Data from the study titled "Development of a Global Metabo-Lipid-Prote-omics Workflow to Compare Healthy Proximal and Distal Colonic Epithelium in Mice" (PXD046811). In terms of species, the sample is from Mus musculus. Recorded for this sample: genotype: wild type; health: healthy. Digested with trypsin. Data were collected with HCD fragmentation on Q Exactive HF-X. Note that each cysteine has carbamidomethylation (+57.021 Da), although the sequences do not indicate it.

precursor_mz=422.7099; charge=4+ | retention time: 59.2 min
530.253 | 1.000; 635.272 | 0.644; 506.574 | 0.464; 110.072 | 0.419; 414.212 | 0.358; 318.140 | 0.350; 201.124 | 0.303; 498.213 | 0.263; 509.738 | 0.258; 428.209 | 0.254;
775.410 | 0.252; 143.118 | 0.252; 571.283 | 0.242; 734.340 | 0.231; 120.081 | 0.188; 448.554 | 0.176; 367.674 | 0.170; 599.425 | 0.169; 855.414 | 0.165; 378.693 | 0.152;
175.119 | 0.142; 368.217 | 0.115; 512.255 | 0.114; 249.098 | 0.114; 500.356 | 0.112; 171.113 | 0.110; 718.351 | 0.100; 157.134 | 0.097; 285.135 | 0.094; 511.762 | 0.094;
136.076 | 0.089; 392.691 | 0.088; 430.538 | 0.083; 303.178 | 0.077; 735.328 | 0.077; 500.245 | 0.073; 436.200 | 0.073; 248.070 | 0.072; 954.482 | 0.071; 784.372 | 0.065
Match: VALDRDFHVHCYR (near certain, 99%)
PTMs: only the fixed ones | Calculated monoisotopic mass: 1686.8049 Da | Matched intensity: 61% | Protein: Lipoma-preferred partner homolog (Lpp, Q8BFW7) | Organism: Mus musculus | Termini: one end was not made by the enzyme | Residues whose order the peaks leave open: L3-D4, R5-D6, C11-Y12
Assignments:
y1: 175.119
y3: 498.213
y4: 635.272
y4^2+: 318.140
y5: 734.340
y5^2+: 367.674
y6^2+: 436.200
y7^2+: 509.738
y9^3+: 430.538
y11^3+: 506.574
y12^3+: 530.253
b2: 171.113
b8: 954.482
a2: 143.118
int FH: 285.135
int LDRD: 500.245
immonium H: 110.072
immonium F: 120.081
immonium Y: 136.076